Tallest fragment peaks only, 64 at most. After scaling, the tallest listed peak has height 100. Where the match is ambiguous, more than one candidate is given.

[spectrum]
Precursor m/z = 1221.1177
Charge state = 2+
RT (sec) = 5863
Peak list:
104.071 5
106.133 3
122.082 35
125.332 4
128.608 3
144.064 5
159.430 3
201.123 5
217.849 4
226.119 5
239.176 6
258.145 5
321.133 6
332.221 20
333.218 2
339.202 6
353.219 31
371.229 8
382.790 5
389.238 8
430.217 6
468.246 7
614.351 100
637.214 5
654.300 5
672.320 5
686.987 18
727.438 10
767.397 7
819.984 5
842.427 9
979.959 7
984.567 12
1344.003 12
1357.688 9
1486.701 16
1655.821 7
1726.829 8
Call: LGLSIDDAGIEEEDEKLPQLEK (90%)
Mods: none | Molecular formula: C105H173N25O41 | Calculated monoisotopic mass: 2440.2221 Da | Error: -0.5 ppm | Matched intensity: 53% | Bond coverage: 7 of 21 | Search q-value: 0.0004 | Residues whose order the peaks leave open: L1-S4, I5-G9, I10-E11, E12-D14, E15-K16, P18-Q19, L20-K22
Marked peaks: 389.24 [y3]; 614.35 [y5]; 727.44 [y6]; 984.57 [y8]; 1357.69 [y11]; 371.23 [b4]; 842.43 [b9]; 258.15 [y2-18]; 353.22 [b4-18]; 767.40 [b8-18]; 201.12 [LS internal]; 226.12 [PQ internal]; 339.20 [LPQ internal]; 468.25 [PQLE internal]

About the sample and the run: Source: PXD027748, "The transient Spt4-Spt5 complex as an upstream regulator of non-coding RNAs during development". Sample source (organism): Paramecium tetraurelia. Sample conditions: material: whole-cell extract; time: beginning of sexual cycle (meiosis); medium: WGP medium, then starved; extract: anti-FLAG immunoprecipitate. Cleaved with trypsin. The mass spectrometer used for acquisition was Q Exactive.